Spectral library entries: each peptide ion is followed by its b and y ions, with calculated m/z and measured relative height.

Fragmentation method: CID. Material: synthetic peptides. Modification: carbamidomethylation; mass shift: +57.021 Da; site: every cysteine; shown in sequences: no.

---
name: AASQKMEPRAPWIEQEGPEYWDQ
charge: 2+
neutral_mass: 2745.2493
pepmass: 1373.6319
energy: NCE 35
mz: [486.267, 611.246, 617.308, 746.350, 837.341, 894.363, 926.954, 955.465, 999.504, 1000.961, 1003.991, 1023.405, 1068.513, 1070.541, 1150.044, 1151.464, 1167.594, 1195.050, 1243.084, 1259.079, 1280.507, 1300.597, 1302.595, 1338.113, 1353.673, 1466.757, 1595.800, 1676.723, 1723.858, 1747.760, 1852.901, 1909.922]
intensity: [1, 2, 3, 15, 4, 7, 1, 2, 4, 2, 1, 2, 9, 11, 13, 5, 1, 5, 16, 1, 3, 100, 10, 2, 4, 12, 15, 6, 8, 2, 20, 7]
assignment: ["b5", "y4", "b6", "b7", "y6", "y7", "b16²⁺", "b17²⁺", "b9", "y16²⁺", "b18²⁺", "y8", "b19²⁺", "b10", "b20²⁺", "y9", "b11", "y19²⁺", "b21²⁺", "y20²⁺", "y10", "b22²⁺", "y21²⁺", "y22²⁺", "b12", "b13", "b14", "y13", "b15", "y14", "b16", "b17"]

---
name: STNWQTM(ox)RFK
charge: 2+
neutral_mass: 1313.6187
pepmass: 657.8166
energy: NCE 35
mz: [189.087, 294.181, 303.130, 349.686, 413.716, 450.282, 489.209, 506.755, 511.230, 563.777, 584.764, 597.318, 614.301, 617.268, 698.365, 718.315, 826.424, 865.351, 1012.503, 1021.452, 1126.546, 1168.520]
intensity: [1, 13, 12, 1, 5, 15, 18, 40, 19, 88, 14, 30, 32, 100, 44, 4, 50, 2, 23, 12, 6, 21]
assignment: ["b2", "y2", "b3", "y5²⁺", "y6²⁺", "y3", "b4", "y7²⁺", "b8²⁺", "y8²⁺", "b9²⁺", "y4", "y9²⁺", "b5", "y5", "b6", "y6", "b7", "y7", "b8", "y8", "b9"]

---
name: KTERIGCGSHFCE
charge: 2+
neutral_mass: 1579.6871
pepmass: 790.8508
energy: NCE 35
mz: [308.091, 359.193, 423.219, 455.159, 515.294, 563.775, 592.218, 611.758, 628.378, 637.309, 676.280, 679.250, 685.399, 717.324, 726.803, 736.272, 845.430, 896.303, 902.451, 953.324, 989.483, 1066.408, 1126.542, 1222.509, 1273.611, 1351.552, 1452.599]
intensity: [26, 1, 1, 15, 9, 17, 21, 6, 38, 93, 32, 7, 14, 86, 100, 25, 2, 5, 11, 18, 20, 12, 52, 14, 20, 7, 4]
assignment: ["y2", "b3", "b7²⁺", "y3", "b4", "b10²⁺", "y4", "y10²⁺", "b5", "b11²⁺", "y11²⁺", "y5", "b6", "b12²⁺", "y12²⁺", "y6", "b7", "y7", "b8", "y8", "b9", "y9", "b10", "y10", "b11", "y11", "y12"]

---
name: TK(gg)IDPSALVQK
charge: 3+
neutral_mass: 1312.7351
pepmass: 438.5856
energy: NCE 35
mz: [147.113, 187.624, 229.142, 244.166, 275.171, 279.684, 286.656, 323.200, 335.182, 344.193, 371.727, 374.240, 378.698, 414.217, 429.240, 457.277, 470.759, 485.782, 487.324, 520.293, 558.361, 572.304, 584.322, 606.851, 645.393, 669.357, 742.446, 756.389, 827.426, 940.510]
intensity: [8, 3, 18, 17, 9, 21, 14, 4, 12, 30, 75, 100, 73, 69, 97, 26, 53, 15, 94, 24, 75, 47, 16, 1, 13, 4, 6, 14, 21, 2]
assignment: ["y1", "y3²⁺", "b3²⁺", "y4²⁺", "y2", "y5²⁺", "b4²⁺", "y6²⁺", "b5²⁺", "b2", "y7²⁺", "y3", "b6²⁺", "b7²⁺", "y8²⁺", "b3", "b8²⁺", "y9²⁺", "y4", "b9²⁺", "y5", "b4", "b10²⁺", "y10²⁺", "y6", "b5", "y7", "b6", "b7", "b8"]

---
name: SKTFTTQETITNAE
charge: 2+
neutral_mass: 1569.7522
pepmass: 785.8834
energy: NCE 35
mz: [397.706, 434.188, 462.227, 464.250, 512.751, 547.272, 565.298, 569.293, 619.817, 648.320, 666.346, 676.838, 712.357, 742.367, 777.362, 905.421, 923.447, 1006.469, 1107.516, 1137.579, 1254.585, 1355.633]
intensity: [2, 10, 2, 10, 5, 7, 17, 22, 12, 39, 24, 27, 54, 34, 100, 7, 41, 22, 22, 54, 5, 20]
assignment: ["b7²⁺", "y4", "b8²⁺", "b4", "b9²⁺", "y5", "b5", "b10²⁺", "b11²⁺", "y6", "b6", "b12²⁺", "b13²⁺", "y13²⁺", "y7", "y8", "b8", "y9", "y10", "b10", "y11", "y12"]